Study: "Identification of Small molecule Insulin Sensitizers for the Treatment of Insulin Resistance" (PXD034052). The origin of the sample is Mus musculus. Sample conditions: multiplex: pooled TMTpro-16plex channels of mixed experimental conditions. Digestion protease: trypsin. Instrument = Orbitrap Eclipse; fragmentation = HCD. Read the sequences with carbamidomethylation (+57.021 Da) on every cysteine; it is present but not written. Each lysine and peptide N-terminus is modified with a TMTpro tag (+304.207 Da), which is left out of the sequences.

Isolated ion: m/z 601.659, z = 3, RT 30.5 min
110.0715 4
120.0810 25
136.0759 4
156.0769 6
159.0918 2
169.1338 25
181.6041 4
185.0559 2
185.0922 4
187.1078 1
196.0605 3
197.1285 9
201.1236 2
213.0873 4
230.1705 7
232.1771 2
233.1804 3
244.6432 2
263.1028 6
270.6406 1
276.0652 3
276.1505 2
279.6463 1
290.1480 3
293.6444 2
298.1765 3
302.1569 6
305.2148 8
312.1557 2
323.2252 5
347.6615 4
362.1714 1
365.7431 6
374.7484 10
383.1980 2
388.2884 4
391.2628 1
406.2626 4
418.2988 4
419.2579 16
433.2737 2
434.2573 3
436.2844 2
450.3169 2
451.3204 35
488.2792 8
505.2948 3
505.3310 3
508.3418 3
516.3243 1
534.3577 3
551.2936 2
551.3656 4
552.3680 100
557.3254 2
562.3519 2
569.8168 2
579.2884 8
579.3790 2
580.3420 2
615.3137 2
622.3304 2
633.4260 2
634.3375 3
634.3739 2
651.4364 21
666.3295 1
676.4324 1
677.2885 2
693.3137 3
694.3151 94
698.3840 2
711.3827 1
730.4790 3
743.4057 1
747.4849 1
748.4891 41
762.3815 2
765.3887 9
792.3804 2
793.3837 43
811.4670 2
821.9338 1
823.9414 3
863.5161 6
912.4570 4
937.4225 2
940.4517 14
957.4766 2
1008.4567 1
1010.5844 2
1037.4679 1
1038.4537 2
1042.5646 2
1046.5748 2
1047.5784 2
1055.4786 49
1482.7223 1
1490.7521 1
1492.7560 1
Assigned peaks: y1 +K at 451.32, y2 +T at 552.37, y3 +V at 651.44, y4 +P at 748.49, y4++ at 374.75, y5 +D at 863.52, y6 +F at 1010.58, b1 +N at 419.26, b2 +C at 579.29, b3 +D at 694.32, b4 +V at 793.38, b5 +F at 940.45, b6 +D at 1055.48, y2-H2O at 534.36, y3-H2O at 633.43, y4-H2O at 730.48, y4-H2O++ at 365.74, b3-NH3 at 677.29, b6-H2O at 1037.47, b6-NH3 at 1038.45, a1 at 391.26, a2 at 551.29, a4 at 765.39, a5 at 912.46, PV-CO internal at 169.13, DP-CO internal at 185.09, PV internal at 197.13, VT internal at 201.12, DP internal at 213.09, FD internal at 263.10, CD internal at 276.07, PVT internal at 298.18, DPV internal at 312.16, DVF internal at 362.17, F immonium at 120.08, tag ion at 305.21
ID: NCDVFDPVTK
Confidence: confident, 99%
Lower-ranked matches: none
Modifications: only the fixed ones
Elemental formula: C67[13C]14H129N15[15N]4O24S
Calculated monoisotopic mass: 1801.9530 Da
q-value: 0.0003
Protein: Influenza virus NS1A-binding protein homolog (Ivns1abp, Q920Q8)
Residues: 481-490
Taxon: Mus musculus
Measured neutral mass: 1801.955 Da